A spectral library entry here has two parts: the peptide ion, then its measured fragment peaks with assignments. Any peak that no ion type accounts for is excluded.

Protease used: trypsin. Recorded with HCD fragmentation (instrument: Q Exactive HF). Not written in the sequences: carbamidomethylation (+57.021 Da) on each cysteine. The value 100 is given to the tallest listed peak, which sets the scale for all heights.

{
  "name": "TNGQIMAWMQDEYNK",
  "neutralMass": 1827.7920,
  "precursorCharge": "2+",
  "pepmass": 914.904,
  "peaks": [[101.071, 25, "Imm-Q"], [129.102, 31, "y1-H2O"], [136.076, 20, "Imm-Y"], [159.091, 17, "Imm-W"], [186.087, 49, "internal GQ"], [216.097, 100, "b2"], [260.106, 27, "internal MQ"], [261.155, 41, "y2"], [273.119, 73, "b3"], [299.170, 19, "internal GQI"], [300.130, 26, "internal NGQ"], [383.166, 33, "b4-H2O"], [384.151, 64, "b4-NH3"], [401.178, 59, "b4"], [408.136, 20, "internal DEY"], [424.219, 21, "y3"], [553.258, 23, "y4"], [668.285, 46, "y5"], [779.318, 25, "y6-NH3"], [796.344, 29, "y6"], [927.383, 91, "y7"], [1113.461, 83, "y8"], [1184.492, 66, "y9"], [1315.537, 93, "y10"], [1428.622, 34, "y11"]]
}
Chance of being right: 99%

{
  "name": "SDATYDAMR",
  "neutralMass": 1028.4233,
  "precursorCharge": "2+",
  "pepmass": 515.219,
  "peaks": [[136.076, 58, "Imm-Y"], [158.092, 30, "y1-NH3"], [175.071, 86, "a2"], [175.119, 100, "y1"], [203.066, 99, "b2"], [274.103, 93, "b3"], [306.162, 14, "y2"], [377.196, 69, "y3"], [492.225, 64, "y4"], [655.283, 91, "y5"], [756.331, 66, "y6"], [827.362, 63, "y7"]]
}
Chance of being right: 99%